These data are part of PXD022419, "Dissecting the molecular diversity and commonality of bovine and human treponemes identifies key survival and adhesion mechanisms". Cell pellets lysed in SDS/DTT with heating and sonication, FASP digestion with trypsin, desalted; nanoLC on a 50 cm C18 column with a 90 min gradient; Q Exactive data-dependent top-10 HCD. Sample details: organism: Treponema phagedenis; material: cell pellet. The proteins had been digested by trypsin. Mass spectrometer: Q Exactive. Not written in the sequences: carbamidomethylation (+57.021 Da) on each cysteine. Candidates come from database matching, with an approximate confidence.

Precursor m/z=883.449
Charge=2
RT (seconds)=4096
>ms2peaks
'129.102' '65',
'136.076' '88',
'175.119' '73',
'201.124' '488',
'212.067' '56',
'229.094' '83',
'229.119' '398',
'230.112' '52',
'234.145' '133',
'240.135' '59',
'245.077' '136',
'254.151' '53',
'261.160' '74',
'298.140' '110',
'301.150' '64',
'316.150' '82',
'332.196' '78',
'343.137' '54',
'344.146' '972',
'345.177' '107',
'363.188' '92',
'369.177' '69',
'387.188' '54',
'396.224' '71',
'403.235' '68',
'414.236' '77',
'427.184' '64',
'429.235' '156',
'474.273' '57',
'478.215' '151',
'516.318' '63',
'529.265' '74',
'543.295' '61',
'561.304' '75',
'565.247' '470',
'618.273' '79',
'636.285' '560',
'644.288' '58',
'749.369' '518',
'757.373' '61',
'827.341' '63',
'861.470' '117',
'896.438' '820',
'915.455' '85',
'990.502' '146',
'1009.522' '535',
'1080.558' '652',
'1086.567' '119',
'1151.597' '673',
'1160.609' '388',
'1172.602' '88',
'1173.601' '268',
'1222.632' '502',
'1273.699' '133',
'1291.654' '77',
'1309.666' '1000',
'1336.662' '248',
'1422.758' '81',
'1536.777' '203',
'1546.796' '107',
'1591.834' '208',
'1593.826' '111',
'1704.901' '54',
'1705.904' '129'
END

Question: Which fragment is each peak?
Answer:
y2 +SK: 234.145
y3 +E: 363.188
y4 +D: 478.215
y5 +S: 565.247
y6 +A: 636.285
y7 +L: 749.369
y8 +F: 896.438
y9 +L: 1009.522
y10 +A: 1080.558
y11 +A: 1151.597
y12 +A: 1222.632
y13 +S: 1309.666
y14 +I: 1422.758
b2 +VE: 229.119
b3 +D: 344.146
b8: 757.373
y1-H2O: 129.102
y3-H2O: 345.177
y6-H2O: 618.273
y13-H2O: 1291.654
a2: 201.124
a3: 316.150
int. SAA: 230.112
int. ED: 245.077
int. LF: 261.160
int. SAAA: 301.150
int. ALF: 332.196
int. DISA: 387.188
int. AALF: 403.235

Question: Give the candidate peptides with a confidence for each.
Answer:
1. VEDISAAALFLASDESK, probability 0.99
Likely co-fragmented peptide: NNNAQEATVIGGGFIGLEMAENLKR (3+, m/z 882.78): y1 175.119, b2 229.094, b3 343.137, y8 990.502, y10 1160.609, y11 1273.699, y15 1591.834